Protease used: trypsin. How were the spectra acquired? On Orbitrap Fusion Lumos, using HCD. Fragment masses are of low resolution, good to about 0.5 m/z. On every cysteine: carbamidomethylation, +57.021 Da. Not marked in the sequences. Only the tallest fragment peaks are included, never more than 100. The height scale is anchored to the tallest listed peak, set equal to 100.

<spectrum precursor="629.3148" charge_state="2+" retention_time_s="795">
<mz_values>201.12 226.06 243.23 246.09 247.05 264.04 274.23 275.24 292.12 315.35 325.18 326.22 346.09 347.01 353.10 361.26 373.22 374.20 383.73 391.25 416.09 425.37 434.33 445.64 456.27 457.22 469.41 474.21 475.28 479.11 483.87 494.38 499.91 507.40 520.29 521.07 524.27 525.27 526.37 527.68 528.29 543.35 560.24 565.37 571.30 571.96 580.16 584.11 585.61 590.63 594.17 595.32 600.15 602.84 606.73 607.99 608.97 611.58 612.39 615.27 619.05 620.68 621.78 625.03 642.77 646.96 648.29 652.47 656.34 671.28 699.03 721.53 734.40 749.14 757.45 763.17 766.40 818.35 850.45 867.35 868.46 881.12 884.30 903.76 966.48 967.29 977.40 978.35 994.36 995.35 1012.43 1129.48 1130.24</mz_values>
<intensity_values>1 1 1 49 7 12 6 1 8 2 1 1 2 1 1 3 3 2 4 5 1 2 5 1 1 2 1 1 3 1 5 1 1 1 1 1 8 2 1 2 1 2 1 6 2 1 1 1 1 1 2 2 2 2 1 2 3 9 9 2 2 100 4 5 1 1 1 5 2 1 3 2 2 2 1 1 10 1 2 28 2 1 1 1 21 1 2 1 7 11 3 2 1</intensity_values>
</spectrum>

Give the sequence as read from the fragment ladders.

Precursor neutral mass is 1256.615 Da (m/z 629.3148, charge state 2+).

y series, read from the C-terminus, starting from water plus a proton (19.018):
y2 246.09: +227.07 = a gap (could be A + R, or K/Q + V, or L/I + N, in either order)
y3 361.26: +115.17 = D
y4 524.27: +163.01 = Y
y5 652.47: +128.20 = K/Q
y6 766.40: +113.93 = N
y7 867.35: +100.95 = T
y8 966.48: +99.13 = V
Gap from the last y ion to MH+: 291.14 = a gap (could be C(+57.02) + M, or K/Q + Y, in either order)

b-ion ladder, read starting at the N-terminus, from a single proton (1.007):
b2 292.12: +291.11 = a gap (could be C(+57.02) + M, or K/Q + Y, in either order)
b3 391.25: +99.13 = V
b? 1012.43: +621.18 = a gap, not read here
From the end of the b ladder to the whole peptide (MH+, less water): 227.18 = a gap (could be A + R, or K/Q + V, or L/I + N, in either order)

Together the steps give (291.11 Da)VTN(K/Q)YD(227.07 Da), with each open stretch written as its mass.

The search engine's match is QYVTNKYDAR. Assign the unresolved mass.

Gap 291.11 -> QY (291.122)
Gap 227.07 -> AR (227.138)
Peptide mass: 1256.615 Da (calculated).

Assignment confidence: 99%
Annotation: 246.09 [y2]; 361.26 [y3]; 524.27 [y4]; 652.47 [y5]; 766.40 [y6]; 383.73 [y6++]; 867.35 [y7]; 434.33 [y7++]; 966.48 [y8]; 483.87 [y8++]; 565.37 [y9++]; 292.12 [b2]; 391.25 [b3]; 1012.43 [b8]; 850.45 [y7-NH3]; 274.23 [b2-H2O]; 373.22 [b3-H2O]; 475.28 [b4-NH3]; 994.36 [b8-H2O]; 995.35 [b8-NH3]; 264.04 [a2]; 620.68 [prec-H2O++]; 525.27 [y4 isotope]; 868.46 [y7 isotope]; 967.29 [y8 isotope]